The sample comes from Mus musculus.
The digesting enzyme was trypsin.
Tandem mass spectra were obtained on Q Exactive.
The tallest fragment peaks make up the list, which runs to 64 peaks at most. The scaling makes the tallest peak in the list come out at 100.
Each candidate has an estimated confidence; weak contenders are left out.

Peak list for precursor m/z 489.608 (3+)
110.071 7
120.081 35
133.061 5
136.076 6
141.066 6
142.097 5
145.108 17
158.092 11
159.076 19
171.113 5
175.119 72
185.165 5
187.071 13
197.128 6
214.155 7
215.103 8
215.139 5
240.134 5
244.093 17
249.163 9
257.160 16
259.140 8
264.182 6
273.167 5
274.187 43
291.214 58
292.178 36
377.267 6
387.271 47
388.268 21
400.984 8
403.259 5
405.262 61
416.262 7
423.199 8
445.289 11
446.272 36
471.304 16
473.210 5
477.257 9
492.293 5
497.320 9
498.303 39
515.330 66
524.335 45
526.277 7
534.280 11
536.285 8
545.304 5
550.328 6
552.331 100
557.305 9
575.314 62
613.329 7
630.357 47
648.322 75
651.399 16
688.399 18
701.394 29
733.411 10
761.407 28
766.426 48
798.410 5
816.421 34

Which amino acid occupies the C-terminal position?
Arginine (R).

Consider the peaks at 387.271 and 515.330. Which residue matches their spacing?
The gap amounts to 128.059; the matching residue is glutamine (Q) at residue mass 128.059.

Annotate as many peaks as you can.
175.119 y1, 274.187 y2, 387.271 y3, 515.330 y4, 630.357 y5, 701.394 y6, 816.421 y7, 292.178 b1, 405.262 b2, 552.331 b3, 651.399 b4, 766.426 b5, 158.092 y1-NH3, 257.160 y2-NH3, 497.320 y4-H2O, 498.303 y4-NH3, 613.329 y5-NH3, 798.410 y7-H2O, 264.182 a1, 377.267 a2, 524.335 a3, 159.076 int(DA-CO), 187.071 int(DA), 215.103 int(VD), 244.093 int(DQ), 120.081 imm F, 145.108 whole tag

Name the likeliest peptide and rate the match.
[iTRAQ4plex]-FLFVDADQIVR 0.99

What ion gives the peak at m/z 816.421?
mz=816.421; ion=y7; description=the last 7 residues (DADQIVR), charge 1+

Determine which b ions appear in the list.
b1, b2, b3, b4 and b5.

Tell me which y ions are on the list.
y1, y2, y3, y4, y5, y6 and y7.

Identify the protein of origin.
UDP-glucose:glycoprotein glucosyltransferase 1 (Uggt1, Q6P5E4), residues 1354 to 1364.